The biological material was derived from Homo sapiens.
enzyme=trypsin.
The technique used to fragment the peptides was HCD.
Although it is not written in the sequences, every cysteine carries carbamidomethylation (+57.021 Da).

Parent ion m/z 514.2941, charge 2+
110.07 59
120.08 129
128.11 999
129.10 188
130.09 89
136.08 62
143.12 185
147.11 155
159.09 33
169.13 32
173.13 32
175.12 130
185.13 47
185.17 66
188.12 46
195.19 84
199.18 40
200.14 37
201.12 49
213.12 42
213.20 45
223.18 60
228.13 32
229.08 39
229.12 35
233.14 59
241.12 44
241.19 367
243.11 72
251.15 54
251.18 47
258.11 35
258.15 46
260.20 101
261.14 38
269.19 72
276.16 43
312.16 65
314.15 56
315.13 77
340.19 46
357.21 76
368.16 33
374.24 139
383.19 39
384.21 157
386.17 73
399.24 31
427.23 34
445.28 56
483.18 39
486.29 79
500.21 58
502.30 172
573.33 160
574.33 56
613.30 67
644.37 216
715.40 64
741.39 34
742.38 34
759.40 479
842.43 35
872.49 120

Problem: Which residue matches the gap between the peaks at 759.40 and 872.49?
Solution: The two peaks differ by 113.09; this matches leucine or isoleucine (L/I), residue mass 113.08.

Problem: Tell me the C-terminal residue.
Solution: Residue: lysine (K).

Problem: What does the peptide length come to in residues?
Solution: 10 amino acid residues.

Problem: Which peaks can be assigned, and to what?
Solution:
mz,ion
147.11,y1 +K
260.20,y2 +L
374.24,y3 +N
445.28,y4 +A
502.30,y5 +G
573.33,y6 +A
644.37,y7 +A
759.40,y8 +D
872.49,y9 +L
269.19,b2 +(+42.01)-IL
384.21,b3 +D
129.10,y1-H2O
130.09,y1-NH3
357.21,y3-NH3
741.39,y8-H2O
742.38,y8-NH3
251.18,b2-H2O
128.11,a1
241.19,a2
200.14,internal NL-CO
201.12,internal LD-CO
228.13,internal NL
229.12,internal LD
243.11,internal GAN
258.11,internal DAA
314.15,internal AGAN
315.13,internal DAAG

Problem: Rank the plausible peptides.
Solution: (+42.01)-ILDAAGANLK - 0.99

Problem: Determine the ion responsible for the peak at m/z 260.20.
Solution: m/z 260.20, ion y2, the last 2 residues (LK), charge 1+.

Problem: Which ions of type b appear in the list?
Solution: b2 and b3.

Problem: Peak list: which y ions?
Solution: y1, y2, y3, y4, y5, y6, y7, y8 and y9.